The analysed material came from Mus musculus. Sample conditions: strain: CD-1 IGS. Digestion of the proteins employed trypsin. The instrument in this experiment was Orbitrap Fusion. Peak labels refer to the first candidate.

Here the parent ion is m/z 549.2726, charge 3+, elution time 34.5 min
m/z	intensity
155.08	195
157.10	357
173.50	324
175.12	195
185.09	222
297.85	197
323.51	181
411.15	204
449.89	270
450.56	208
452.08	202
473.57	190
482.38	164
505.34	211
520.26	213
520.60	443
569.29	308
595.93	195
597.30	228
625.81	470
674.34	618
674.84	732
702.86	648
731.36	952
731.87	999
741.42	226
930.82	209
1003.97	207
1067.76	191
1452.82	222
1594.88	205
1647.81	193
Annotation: 175.12 = y1; 597.30 = y12 2+; 625.81 = y13 2+; 674.34 = y14 2+; 702.86 = y15 2+; 731.36 = y16 2+; 520.26 = y17 3+; 185.09 = b2; 157.10 = a2; 674.84 = y14 2+ isotope; 731.87 = y16 2+ isotope
Candidate: SPGGPGGGASYSVRPSGR
Confidence: 90%
Modified residues: none
Molecular formula: C68H108N24O24
Monoisotopic mass: 1644.7968 Da
Precursor error: -0.5 ppm
Backbone bonds with an ion: 7 of 17
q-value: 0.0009
Source protein: SH3 and multiple ankyrin repeat domains protein 3 (Shank3, Q4ACU6)
Protein positions: 1551-1568
Neutral mass: 1644.796 Da
Residues the ladder does not order: G7-G17